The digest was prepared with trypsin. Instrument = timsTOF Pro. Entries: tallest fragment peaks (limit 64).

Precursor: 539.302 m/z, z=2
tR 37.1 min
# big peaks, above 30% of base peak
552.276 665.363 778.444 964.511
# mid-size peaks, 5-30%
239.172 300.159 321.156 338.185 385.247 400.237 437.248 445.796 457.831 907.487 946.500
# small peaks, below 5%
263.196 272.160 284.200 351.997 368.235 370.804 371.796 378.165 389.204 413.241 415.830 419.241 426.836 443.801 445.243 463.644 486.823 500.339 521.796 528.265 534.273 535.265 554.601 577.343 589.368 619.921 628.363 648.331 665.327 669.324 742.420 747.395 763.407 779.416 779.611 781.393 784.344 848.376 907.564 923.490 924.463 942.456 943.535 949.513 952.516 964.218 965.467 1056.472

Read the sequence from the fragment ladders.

With a charge of 2+, the precursor at m/z 539.302 amounts to 1076.589 Da as a neutral molecule.

From a start of water plus a proton (19.018), the y ions read from the C-terminal end:
y2 338.185: +319.167 = possibly R + Y (order not shown)
y3 437.248: +99.063 = V
y4 552.276: +115.028 = D
y5 665.363: +113.087 = L/I
y6 778.444: +113.081 = L/I
y7 907.487: +129.043 = E
y8 964.511: +57.024 = G
Mass difference, last y ion to MH+: 113.09 = L/I

b fragments, read from the N-terminus, starting with one proton (1.007):
b 300.159: +299.152 = possibly L/I + W (order not shown)
b 413.241: +113.082 = L/I

Combined: LGELLDV<gap 319.167>. These steps give only the mass of each gap. Mass does not tell L from I, so L stands for either.

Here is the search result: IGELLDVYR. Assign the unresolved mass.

319.167 Da is YR, whose residues add up to 319.164.
The whole peptide comes to 1076.587 Da, against 1076.589 measured.

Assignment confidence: 0.99
Fragment matches: 272.160 [a3], 300.159 [b3], 321.156 [y2-NH3], 338.185 [y2], 378.165 [int(DVY)], 385.247 [a4], 413.241 [b4], 419.241 [y3-H2O], 437.248 [y3], 445.243 [y7-H2O++], 534.273 [y4-H2O], 552.276 [y4], 648.331 [y5-NH3], 665.363 [y5], 778.444 [y6], 907.487 [y7], 946.500 [y8-H2O], 964.511 [y8]